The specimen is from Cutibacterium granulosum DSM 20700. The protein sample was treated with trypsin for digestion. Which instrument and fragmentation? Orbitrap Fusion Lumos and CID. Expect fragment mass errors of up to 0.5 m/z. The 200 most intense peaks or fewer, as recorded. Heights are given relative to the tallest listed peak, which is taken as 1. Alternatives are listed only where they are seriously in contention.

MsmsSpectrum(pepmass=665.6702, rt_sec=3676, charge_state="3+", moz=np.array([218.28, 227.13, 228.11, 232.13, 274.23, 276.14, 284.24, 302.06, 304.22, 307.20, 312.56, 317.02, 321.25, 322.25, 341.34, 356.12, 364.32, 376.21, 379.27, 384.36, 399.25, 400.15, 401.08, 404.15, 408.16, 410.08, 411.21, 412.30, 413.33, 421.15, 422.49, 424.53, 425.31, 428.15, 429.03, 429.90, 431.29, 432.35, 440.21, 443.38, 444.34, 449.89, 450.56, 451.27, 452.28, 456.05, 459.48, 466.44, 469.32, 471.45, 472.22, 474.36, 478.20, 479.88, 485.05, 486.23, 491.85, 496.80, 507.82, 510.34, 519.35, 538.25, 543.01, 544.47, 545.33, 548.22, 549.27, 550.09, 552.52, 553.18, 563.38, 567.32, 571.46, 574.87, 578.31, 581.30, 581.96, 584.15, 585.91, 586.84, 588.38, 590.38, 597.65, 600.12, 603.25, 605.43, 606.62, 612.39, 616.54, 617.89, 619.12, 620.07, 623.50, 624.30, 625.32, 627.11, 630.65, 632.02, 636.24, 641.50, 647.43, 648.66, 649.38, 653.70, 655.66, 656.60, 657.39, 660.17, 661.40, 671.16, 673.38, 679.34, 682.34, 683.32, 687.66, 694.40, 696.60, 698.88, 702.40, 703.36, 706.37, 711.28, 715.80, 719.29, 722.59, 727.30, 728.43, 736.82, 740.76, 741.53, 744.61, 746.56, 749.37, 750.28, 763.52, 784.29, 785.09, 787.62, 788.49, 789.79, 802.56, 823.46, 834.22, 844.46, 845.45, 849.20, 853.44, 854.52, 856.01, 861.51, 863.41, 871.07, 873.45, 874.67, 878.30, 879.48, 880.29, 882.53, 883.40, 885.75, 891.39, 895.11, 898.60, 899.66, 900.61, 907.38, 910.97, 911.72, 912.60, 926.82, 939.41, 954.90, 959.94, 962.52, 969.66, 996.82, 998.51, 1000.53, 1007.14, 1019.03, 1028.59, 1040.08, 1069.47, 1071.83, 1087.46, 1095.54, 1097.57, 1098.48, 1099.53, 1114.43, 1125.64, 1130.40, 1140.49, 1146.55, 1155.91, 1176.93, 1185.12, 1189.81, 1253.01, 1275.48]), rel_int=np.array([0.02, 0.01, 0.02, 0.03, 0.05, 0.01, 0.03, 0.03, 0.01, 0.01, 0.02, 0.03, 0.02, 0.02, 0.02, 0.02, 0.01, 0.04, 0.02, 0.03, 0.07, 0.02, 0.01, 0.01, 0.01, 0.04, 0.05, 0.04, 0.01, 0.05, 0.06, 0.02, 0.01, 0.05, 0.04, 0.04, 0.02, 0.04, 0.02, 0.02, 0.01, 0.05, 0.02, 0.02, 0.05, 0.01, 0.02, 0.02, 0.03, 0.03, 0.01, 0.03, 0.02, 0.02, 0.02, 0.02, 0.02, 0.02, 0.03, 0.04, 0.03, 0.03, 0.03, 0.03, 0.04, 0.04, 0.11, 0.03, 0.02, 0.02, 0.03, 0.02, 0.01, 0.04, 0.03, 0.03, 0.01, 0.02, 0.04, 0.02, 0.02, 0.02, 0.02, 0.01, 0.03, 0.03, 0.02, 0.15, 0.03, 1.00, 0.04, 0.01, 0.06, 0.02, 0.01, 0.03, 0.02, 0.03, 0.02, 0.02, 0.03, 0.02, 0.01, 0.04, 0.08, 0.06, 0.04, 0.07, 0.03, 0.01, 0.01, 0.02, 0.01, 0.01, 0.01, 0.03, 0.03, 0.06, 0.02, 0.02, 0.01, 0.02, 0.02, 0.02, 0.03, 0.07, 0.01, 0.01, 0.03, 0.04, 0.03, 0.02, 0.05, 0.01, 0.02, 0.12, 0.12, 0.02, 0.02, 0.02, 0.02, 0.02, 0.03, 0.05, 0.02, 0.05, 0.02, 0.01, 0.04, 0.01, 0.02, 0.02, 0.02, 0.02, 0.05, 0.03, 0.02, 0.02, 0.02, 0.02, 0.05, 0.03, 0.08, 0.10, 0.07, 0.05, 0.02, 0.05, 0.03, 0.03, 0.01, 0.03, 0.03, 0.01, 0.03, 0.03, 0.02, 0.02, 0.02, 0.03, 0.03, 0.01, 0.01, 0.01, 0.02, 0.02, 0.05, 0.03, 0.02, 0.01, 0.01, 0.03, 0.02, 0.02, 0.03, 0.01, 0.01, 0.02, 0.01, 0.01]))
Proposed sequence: GSPGEN(deam)GGPAGDLYVLVHVR (55%)
Identified fragments: 274.23 y2; 510.34 y4; 623.50 y5; 722.59 y6; 617.89 y18+++; 428.15 b5; 784.29 y15++ or b17-H2O++; 624.30 y5 13C